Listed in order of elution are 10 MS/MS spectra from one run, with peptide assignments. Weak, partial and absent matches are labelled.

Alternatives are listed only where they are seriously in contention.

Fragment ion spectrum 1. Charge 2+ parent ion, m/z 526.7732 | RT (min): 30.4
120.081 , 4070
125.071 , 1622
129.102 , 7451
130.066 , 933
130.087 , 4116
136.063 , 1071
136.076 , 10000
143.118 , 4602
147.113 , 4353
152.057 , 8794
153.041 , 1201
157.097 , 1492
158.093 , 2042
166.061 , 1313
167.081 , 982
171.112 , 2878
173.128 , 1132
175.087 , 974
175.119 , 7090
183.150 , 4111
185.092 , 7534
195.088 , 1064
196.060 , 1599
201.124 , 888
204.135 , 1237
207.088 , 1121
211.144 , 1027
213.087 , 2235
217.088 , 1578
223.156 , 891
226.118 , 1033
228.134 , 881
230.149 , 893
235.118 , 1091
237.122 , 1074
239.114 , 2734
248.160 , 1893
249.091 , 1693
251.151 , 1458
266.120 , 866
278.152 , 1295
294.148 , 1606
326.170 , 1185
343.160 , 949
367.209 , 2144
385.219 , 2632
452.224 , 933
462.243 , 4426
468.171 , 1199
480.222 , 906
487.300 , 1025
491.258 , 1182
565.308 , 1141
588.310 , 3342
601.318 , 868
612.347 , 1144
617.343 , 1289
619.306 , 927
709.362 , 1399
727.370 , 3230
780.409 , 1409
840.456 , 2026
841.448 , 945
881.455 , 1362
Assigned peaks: y1 +K = 147.11, y2 +T = 248.16, y3 +H = 385.22, y5 +NL = 612.35, y6 +D = 727.37, y7 +L = 840.46, b2 +DP = 213.09, b3 +L = 326.17, y1-H2O = 129.10, y1-NH3 = 130.09, y2-H2O = 230.15, y3-H2O = 367.21, y6-H2O = 709.36, a2 = 185.09, int(LDN) = 343.16, int(DNLH) = 480.22
What it could be: {"DPLDNLHTK": "99%"}

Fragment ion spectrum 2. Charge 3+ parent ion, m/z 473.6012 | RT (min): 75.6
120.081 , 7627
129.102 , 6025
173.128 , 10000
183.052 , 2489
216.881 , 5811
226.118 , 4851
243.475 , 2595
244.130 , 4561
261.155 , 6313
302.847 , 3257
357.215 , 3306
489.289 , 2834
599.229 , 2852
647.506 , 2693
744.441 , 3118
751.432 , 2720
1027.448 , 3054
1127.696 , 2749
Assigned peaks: y2 +NK = 261.16, b2 +KD = 244.13, b3 +I = 357.22, y1-H2O = 129.10, b2-H2O = 226.12, b7-H2O = 751.43, imm(F) = 120.08
What it could be: {"KDIILGEEFINK": "90%"}

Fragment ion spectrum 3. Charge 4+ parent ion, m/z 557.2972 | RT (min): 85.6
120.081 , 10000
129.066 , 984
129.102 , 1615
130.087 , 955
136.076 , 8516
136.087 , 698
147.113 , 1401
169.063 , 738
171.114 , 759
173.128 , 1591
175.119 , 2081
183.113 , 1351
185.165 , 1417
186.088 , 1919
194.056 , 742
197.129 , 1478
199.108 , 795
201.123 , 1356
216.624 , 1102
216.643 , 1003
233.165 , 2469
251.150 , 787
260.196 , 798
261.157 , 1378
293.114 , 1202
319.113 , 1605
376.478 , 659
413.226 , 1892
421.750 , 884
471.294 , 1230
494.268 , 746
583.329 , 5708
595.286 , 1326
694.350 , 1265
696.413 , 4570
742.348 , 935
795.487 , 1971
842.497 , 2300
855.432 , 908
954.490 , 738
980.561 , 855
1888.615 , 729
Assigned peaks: y1 +R = 175.12, y3 +HT = 413.23, y5 +GI = 583.33, y6 +I = 696.41, y7 +V = 795.49, y9 +GQ = 980.56, b2 +LF = 261.16, b8 = 855.43, b9 +V = 954.49, a2 = 233.17, int(GA) = 129.07, int(IG) = 171.11, int(VT-CO) = 173.13, int(VT-H2O) = 183.11, int(GQ) = 186.09, int(VT) = 201.12, int(IH) = 251.15, int(YE) = 293.11, imm(F) = 120.08, imm(Y) = 136.08
What it could be: {"LFVTHGAEVYEGQVIGIHTR": "90%"}

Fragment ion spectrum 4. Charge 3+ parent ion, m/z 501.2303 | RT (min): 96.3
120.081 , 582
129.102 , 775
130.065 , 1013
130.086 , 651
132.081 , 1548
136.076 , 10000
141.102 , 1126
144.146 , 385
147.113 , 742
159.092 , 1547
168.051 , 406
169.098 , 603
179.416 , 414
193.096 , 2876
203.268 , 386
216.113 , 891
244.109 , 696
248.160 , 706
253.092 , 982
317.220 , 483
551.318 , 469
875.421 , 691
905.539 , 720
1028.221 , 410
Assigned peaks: y1 +K = 147.11, y2 +T = 248.16, y7 = 875.42, y1-H2O = 129.10, y1-NH3 = 130.09, a2 = 193.10, int(GW-CO) = 216.11, int(GW) = 244.11, int(HD) = 253.09, imm(F) = 120.08, imm(Y) = 136.08, imm(W) = 159.09
What it could be: {"GYYGWDFIHDTK": "90%"}

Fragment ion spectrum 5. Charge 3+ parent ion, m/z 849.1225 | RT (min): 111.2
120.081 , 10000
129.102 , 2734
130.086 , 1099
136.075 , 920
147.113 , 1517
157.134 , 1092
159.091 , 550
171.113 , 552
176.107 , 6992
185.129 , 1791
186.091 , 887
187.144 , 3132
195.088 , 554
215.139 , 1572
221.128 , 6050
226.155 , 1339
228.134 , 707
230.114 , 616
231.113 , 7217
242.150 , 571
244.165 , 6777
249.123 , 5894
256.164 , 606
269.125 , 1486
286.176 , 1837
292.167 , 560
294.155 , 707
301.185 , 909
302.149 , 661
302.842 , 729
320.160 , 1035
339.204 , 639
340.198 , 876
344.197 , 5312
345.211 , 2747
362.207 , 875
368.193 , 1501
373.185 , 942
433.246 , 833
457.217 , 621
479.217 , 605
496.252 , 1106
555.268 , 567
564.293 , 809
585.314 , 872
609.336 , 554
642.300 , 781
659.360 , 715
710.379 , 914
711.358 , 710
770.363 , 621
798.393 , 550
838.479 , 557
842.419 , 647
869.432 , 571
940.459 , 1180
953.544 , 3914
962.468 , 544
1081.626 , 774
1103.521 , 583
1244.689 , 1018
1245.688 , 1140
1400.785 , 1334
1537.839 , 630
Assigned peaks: y1 +K = 147.11, y2 +P = 244.17, y3 +T = 345.21, y9 = 953.54, y10 +K = 1081.63, y11 +Y = 1244.69, y13 +GV = 1400.79, y14 +H = 1537.84, b2 +FT = 249.12, b3 +I = 362.21, b4 +A = 433.25, y1-H2O = 129.10, y1-NH3 = 130.09, y2-H2O = 226.16, y8-H2O = 838.48, b2-H2O = 231.11, b3-H2O = 344.20, b11-H2O++ = 564.29, a2 = 221.13, int(IA-CO) = 157.13, int(IA) = 185.13, int(TI-CO) = 187.14, int(HG) = 195.09, int(TI) = 215.14, int(VQ) = 228.13, int(AAS) = 230.11, int(QL) = 242.15, int(IAA) = 256.16, int(PGN) = 269.13, int(TIA) = 286.18, int(YK) = 292.17, int(VHG) = 294.16, int(GVY) = 320.16, int(PGNV) = 368.19, int(HGVY) = 457.22, int(PGNVQ) = 496.25, int(PGNVQL) = 609.34, imm(F) = 120.08, imm(Y) = 136.08, y11 isotope = 1245.69
What it could be: {"FTIAASFGNVHGVYKPGNVQLTPK": "90%"}

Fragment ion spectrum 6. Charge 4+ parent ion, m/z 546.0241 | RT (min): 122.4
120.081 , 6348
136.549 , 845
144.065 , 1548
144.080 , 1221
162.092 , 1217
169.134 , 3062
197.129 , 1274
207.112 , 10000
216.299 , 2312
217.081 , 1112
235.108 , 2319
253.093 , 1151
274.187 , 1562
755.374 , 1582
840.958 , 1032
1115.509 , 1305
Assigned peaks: y2 +VR = 274.19, y6 = 755.37, b2 +SF = 235.11, a2 = 207.11, int(PV-CO) = 169.13, int(PV) = 197.13, int(DT) = 217.08, int(HD) = 253.09, imm(F) = 120.08
What it could be: {"SFDTPVLGLHDLMSQHEVR": "60%"}

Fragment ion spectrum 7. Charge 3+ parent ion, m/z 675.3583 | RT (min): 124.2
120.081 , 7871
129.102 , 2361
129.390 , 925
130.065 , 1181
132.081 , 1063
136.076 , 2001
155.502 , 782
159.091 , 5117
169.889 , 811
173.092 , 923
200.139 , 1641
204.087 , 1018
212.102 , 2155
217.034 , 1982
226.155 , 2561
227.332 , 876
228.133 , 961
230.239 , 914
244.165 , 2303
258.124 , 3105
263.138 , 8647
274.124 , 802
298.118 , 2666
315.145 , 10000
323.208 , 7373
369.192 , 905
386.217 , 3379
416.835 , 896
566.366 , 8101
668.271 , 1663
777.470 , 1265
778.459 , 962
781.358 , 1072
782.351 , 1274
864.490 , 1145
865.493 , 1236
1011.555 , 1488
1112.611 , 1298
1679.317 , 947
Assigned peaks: y2 +PK = 244.17, y5 +PPK = 566.37, y7 +PN = 777.47, y8 +S = 864.49, y9 +F = 1011.56, y10 +T = 1112.61, y1-H2O = 129.10, y2-H2O = 226.16, b5-H2O = 668.27, b6-H2O = 781.36, b6-NH3 = 782.35, int(PPK) = 323.21, imm(F) = 120.08, imm(W) = 159.09, y8 isotope = 865.49
What it could be: {"QEWQNLLTFSPNPPKPK": "85%"}

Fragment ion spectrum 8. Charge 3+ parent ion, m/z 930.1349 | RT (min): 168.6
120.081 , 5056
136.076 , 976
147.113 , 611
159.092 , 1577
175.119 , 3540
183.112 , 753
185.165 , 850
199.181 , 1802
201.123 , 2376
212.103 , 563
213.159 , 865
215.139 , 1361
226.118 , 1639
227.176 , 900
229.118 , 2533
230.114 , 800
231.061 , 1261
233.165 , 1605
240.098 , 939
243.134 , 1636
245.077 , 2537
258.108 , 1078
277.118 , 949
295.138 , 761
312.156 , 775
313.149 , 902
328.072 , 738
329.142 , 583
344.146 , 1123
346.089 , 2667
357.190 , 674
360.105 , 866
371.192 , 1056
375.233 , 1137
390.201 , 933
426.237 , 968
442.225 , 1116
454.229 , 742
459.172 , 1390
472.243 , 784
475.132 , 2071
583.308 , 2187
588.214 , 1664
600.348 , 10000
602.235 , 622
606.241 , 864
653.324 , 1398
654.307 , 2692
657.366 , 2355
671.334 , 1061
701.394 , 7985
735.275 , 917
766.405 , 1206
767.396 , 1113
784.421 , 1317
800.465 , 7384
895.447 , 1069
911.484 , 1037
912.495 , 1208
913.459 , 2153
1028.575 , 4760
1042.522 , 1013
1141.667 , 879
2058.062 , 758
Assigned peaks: y1 +R = 175.12, y3 +SI = 375.23, y5 +PQ = 600.35, y6 +T = 701.39, y7 +V = 800.47, y9 +VE = 1028.58, y10 +L = 1141.67, b2 +QT = 230.11, b4 +LE = 472.24, b6 +QA = 671.33, b7 +L = 784.42, b8 +E = 913.46, y8-H2O = 911.48, b2-H2O = 212.10, b4-H2O = 454.23, b6-H2O = 653.32, b6-NH3 = 654.31, b7-H2O = 766.41, b7-NH3 = 767.40, b8-H2O = 895.45, b9-H2O = 1042.52, int(VT-H2O) = 183.11, int(LV-CO) = 185.17, int(VT) = 201.12, int(LV) = 213.16, int(TL) = 215.14, int(PQ) = 226.12, int(ID) = 229.12, int(DD) = 231.06, int(EQ-H2O) = 240.10, int(LE) = 243.13, int(DE) = 245.08, int(EQ) = 258.11, int(EF) = 277.12, int(PQS-H2O) = 295.14, int(PQS) = 313.15, int(IDD) = 344.15, int(DDD) = 346.09, int(DDE) = 360.11, int(LEQ) = 371.19, int(LEF) = 390.20, int(VTPQ) = 426.24, int(IDDD) = 459.17, int(DDDE) = 475.13, imm(F) = 120.08
What it could be: {"QTLEQALEFIDDDELVEVTPQSIR": "99%"}

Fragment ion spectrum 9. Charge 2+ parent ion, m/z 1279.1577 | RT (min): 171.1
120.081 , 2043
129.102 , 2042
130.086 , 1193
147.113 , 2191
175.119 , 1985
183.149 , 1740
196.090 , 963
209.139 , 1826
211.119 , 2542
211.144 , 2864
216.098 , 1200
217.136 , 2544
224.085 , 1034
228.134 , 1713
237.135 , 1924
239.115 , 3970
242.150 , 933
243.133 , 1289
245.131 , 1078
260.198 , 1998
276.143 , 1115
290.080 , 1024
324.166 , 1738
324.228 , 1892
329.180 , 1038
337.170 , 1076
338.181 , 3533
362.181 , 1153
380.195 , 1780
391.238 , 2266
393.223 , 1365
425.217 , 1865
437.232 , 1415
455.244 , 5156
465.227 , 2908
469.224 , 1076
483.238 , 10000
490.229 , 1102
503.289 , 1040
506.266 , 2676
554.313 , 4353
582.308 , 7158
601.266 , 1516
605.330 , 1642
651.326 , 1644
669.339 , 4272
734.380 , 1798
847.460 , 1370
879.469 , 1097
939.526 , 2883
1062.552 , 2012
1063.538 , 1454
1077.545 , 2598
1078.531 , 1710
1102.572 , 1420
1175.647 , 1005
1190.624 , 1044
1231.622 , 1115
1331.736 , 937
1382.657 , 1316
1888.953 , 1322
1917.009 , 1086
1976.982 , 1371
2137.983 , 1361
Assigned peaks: y1 +K = 147.11, y2 +L = 260.20, y3 +M = 391.24, y4 +D = 506.27, y5 +V = 605.33, y6 +E = 734.38, y7 +L = 847.46, y9 +SQ = 1062.55, y10 +L = 1175.65, y17 = 1888.95, b2 +MI = 245.13, b4 +TH = 483.24, b5 +V = 582.31, b6 +S = 669.34, b8 +PL = 879.47, b13 = 1382.66, y1-H2O = 129.10, y1-NH3 = 130.09, b4-H2O = 465.23, b6-H2O = 651.33, a2 = 217.14, a4 = 455.24, a5 = 554.31, int(HVS) = 324.17, int(LSQ) = 329.18, int(THV) = 338.18, int(THVS) = 425.22, int(PLGSMD) = 601.27
What it could be: {"MITHVSPLGSMDLLSQLEVDMLK": "99%"}

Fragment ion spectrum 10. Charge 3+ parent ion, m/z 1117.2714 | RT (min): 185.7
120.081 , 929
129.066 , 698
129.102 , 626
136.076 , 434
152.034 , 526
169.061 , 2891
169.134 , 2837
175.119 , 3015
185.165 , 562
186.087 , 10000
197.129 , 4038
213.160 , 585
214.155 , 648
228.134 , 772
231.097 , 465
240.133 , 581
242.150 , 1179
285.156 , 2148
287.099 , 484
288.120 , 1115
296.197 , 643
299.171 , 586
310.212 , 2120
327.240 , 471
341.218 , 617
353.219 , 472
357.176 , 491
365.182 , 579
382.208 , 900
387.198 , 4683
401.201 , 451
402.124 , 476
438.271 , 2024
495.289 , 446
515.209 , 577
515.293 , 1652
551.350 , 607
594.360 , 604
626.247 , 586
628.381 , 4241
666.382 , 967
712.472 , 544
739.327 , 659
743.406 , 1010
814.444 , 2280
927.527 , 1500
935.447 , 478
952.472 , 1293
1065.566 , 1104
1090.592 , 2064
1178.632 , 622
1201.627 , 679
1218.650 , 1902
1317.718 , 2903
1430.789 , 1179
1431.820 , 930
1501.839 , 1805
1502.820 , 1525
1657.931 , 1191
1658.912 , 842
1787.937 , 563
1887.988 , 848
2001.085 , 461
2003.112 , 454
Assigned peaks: y1 +R = 175.12, y3 +PD = 387.20, y4 +K = 515.29, y5 +L = 628.38, y6 +D = 743.41, y7 +A = 814.44, y8 +L = 927.53, y9 +Y = 1090.59, y10 +Q = 1218.65, y11 +V = 1317.72, y12 +I = 1430.79, y13 +A = 1501.84, y15 +GV = 1657.93, y18 +LTE = 2001.09, b2 +GQ = 186.09, b3 +V = 285.16, b4 +P = 382.21, b6 +VL = 594.36, y10-NH3 = 1201.63, b2-NH3 = 169.06, b4-NH3 = 365.18, int(VP-CO) = 169.13, int(VL-CO) = 185.17, int(VP) = 197.13, int(VL) = 213.16, int(LQ-CO) = 214.16, int(QV) = 228.13, int(TE) = 231.10, int(LQ) = 242.15, int(DNG) = 287.10, int(TEG) = 288.12, int(VPV) = 296.20, int(PVL) = 310.21, int(VLQ) = 341.22, int(QLD) = 357.18, int(LTEG) = 401.20, int(DNGD) = 402.12, int(PVLQ) = 438.27, int(PVLQLD) = 666.38, imm(Y) = 136.08
What it could be: {"GQVPVLQLDNGDILTEGVAIVQYLADLKPDR": "99%"}

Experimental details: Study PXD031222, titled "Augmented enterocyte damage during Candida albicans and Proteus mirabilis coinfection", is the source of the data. Species listed for the study: Candida albicans and Proteus mirabilis HI4320. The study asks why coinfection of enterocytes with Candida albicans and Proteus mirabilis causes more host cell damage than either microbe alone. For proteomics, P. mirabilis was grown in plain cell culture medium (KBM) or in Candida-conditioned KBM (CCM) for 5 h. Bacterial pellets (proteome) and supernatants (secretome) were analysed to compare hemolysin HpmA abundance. Experimental condition: strain: HI4320; medium: KBM cell culture medium; treatment: none (unconditioned medium); time: 5 h. The proteins had been digested by trypsin. Instrument of acquisition: Q Exactive HF.